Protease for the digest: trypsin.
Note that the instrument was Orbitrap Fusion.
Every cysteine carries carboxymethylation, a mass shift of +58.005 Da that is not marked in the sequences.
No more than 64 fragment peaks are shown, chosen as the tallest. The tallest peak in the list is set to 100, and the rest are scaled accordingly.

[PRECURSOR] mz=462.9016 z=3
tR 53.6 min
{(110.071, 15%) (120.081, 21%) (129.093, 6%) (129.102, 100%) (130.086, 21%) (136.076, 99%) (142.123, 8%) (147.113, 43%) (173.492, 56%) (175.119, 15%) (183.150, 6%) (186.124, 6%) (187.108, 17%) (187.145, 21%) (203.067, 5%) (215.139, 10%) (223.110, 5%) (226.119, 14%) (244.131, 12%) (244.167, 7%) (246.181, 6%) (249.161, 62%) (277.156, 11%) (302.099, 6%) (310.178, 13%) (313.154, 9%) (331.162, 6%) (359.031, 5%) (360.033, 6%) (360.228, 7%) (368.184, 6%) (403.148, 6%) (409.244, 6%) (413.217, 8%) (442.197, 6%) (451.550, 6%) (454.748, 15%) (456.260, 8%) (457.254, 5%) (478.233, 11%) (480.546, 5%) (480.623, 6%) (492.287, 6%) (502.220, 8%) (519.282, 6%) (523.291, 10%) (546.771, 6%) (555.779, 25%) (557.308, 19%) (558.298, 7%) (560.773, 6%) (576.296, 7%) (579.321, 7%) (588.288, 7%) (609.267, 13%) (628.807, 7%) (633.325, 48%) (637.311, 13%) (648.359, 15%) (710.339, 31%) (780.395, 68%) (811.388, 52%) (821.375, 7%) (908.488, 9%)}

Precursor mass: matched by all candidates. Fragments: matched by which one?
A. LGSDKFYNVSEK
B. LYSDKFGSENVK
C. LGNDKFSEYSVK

B: LYSDKFGSENVK.

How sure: near certain
Ions assigned:
- F immonium, 120.081
- y1-H2O+, 129.102
- y1-NH3+, 130.086
- Y immonium, 136.076
- y1+, 147.113
- internal-SD, 203.067
- internal-DK, 244.131
- y2+, 246.181
- a2+, 249.161
- b2+, 277.156
- internal-SDK-H2O, 313.154
- internal-SDK, 331.162
- y3+, 360.228
- y8++, 454.748
- internal-SDKF, 478.233
- y10-H2O++, 546.771
- y10++, 555.779
- y5-H2O+, 558.298
- y5+, 576.296
- y6+, 633.325
- y11++, 637.311
- y7+, 780.395
- y8+, 908.488